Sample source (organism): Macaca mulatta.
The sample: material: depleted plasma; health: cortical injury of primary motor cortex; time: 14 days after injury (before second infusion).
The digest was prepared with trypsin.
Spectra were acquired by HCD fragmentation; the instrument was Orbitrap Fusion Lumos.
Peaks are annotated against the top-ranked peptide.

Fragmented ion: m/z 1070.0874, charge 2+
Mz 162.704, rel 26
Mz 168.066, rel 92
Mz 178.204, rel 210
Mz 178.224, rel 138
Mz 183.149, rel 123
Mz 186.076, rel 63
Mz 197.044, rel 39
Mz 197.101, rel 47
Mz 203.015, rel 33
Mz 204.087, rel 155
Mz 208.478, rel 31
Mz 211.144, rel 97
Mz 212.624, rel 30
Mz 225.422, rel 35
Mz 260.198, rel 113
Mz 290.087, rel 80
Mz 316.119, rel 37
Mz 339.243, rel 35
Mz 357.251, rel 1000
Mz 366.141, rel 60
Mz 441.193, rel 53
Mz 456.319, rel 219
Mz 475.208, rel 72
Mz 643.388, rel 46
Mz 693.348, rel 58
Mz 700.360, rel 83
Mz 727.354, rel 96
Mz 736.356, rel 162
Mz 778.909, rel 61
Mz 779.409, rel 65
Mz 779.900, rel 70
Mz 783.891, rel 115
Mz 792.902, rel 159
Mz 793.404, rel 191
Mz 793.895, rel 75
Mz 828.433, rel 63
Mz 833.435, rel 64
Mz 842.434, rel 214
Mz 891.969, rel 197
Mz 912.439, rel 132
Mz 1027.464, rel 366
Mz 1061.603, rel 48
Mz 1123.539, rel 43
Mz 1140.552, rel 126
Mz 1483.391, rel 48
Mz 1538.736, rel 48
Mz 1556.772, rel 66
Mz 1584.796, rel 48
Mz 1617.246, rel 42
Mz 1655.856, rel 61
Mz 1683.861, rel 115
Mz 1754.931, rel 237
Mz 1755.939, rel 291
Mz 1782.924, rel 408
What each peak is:
ion	m/z
y2	260.198
y3	357.251
y4	456.319
b4	475.208
b6	700.360
b8	912.439
b9	1027.464
b10	1140.552
b13++	736.356
b14	1584.796
b14++	792.902
b15	1683.861
b15++	842.434
b16	1782.924
b16++	891.969
y3-H2O	339.243
b2-NH3	197.101
b13-H2O++	727.354
b14-H2O++	783.891
b15-H2O++	833.435
a15	1655.856
a16	1754.931
int. LP-CO	183.149
int. LP	211.144
int. PFSIVV	643.388
b14++ isotope	793.404
a16 isotope	1755.939
Peptide call: GRTC(+57.02)PKPDDLPFSIVVPLK [99%]
Modifications: carbamidomethylation on C4; Calculated mass: 2138.1558 Da; Matched intensity: 73%